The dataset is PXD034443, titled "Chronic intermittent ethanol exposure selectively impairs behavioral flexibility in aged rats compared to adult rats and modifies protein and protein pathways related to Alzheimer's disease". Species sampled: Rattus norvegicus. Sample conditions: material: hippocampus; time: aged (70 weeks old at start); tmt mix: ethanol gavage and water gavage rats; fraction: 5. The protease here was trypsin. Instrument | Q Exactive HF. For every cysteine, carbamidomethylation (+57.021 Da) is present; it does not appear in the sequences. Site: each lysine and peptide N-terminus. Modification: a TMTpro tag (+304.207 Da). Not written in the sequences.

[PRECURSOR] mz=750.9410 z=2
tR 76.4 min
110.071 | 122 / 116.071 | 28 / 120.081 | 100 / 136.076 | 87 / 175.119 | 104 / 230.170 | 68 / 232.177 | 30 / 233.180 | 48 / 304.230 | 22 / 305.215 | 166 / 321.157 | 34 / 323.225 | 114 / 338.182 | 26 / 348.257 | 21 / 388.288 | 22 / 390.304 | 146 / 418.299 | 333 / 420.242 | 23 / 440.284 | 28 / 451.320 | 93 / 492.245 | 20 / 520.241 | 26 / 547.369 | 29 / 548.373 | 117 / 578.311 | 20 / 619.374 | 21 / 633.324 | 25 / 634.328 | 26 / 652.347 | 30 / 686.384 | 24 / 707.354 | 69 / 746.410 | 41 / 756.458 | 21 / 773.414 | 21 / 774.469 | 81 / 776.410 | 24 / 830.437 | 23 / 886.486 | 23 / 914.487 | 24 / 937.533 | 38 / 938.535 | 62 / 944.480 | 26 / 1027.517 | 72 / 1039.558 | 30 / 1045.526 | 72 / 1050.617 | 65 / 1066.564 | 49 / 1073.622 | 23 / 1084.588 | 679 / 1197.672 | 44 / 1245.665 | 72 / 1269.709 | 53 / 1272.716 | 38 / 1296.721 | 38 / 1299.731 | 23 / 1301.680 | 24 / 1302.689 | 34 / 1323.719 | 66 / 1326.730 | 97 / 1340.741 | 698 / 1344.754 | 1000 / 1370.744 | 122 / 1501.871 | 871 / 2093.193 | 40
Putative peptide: LPTTGYLIYR 90%
Mods: only the fixed ones
Monoisotopic mass: 1499.8673 Da
Explained intensity: 17%
Bonds covered: 6 of 9
From protein: Ras and Rab interactor 1 (Rin1, P97680)
Species: Rattus norvegicus
Fragment matches:
ion	m/z
Y immonium	136.076
y1+	175.119
tag ion	305.215
y2-NH3+	321.157
y2+	338.182
a1+	390.304
b1+	418.299
b5-H2O+	756.458
b5+	774.469
b6+	937.533
b7+	1050.617
y9-NH3+	1066.564